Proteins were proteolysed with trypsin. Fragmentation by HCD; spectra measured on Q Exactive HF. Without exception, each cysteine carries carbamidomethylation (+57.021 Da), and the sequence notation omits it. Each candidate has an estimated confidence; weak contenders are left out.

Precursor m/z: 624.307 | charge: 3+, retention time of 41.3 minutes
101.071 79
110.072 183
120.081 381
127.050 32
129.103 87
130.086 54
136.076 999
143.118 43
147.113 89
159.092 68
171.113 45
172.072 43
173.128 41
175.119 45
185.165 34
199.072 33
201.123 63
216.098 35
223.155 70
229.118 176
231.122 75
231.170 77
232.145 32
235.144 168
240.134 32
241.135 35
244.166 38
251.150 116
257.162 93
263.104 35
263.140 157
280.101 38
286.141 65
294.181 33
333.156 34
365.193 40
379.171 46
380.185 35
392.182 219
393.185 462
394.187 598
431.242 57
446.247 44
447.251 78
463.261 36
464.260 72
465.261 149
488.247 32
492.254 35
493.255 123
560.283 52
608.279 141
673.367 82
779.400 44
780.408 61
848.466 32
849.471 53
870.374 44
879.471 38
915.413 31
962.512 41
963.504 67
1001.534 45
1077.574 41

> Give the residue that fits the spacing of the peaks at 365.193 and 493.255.
That is a gap of 128.062, so it matches glutamine (Q) (residue mass 128.059).

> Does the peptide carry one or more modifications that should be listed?
No.

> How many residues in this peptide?
Residues: 16.

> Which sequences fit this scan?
{"HLGGQDFDTNLLEHFK": 0.99}

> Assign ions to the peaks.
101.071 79 immonium Q
110.072 183 immonium H
120.081 381 immonium F
127.050 32 ?
129.103 87 y1-H2O
130.086 54 y1-NH3
136.076 999 ?
143.118 43 ?
147.113 89 y1
159.092 68 ?
171.113 45 ?
172.072 43 ?
173.128 41 ?
175.119 45 ?
185.165 34 ?
199.072 33 ?
201.123 63 ?
216.098 35 ?
223.155 70 a2
229.118 176 ?
231.122 75 ?
231.170 77 ?
232.145 32 ?
235.144 168 ?
240.134 32 ?
241.135 35 ?
244.166 38 ?
251.150 116 b2
257.162 93 ?
263.104 35 ?
263.140 157 ?
280.101 38 ?
286.141 65 ?
294.181 33 y2
333.156 34 ?
365.193 40 b4
379.171 46 ?
380.185 35 ?
392.182 219 ?
393.185 462 ?
394.187 598 ?
431.242 57 y3
446.247 44 ?
447.251 78 ?
463.261 36 ?
464.260 72 ?
465.261 149 ?
488.247 32 ?
492.254 35 ?
493.255 123 b5
560.283 52 y4
608.279 141 b6
673.367 82 y5
779.400 44 ?
780.408 61 ?
848.466 32 ?
849.471 53 ?
870.374 44 b8
879.471 38 ?
915.413 31 ?
962.512 41 ?
963.504 67 ?
1001.534 45 y8
1077.574 41 ?

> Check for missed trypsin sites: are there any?
None were missed.

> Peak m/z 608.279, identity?
It is b6 at m/z 608.279: the first 6 residues (HLGGQD), charge 1+.

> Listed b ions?
b2, b4, b5, b6 and b8.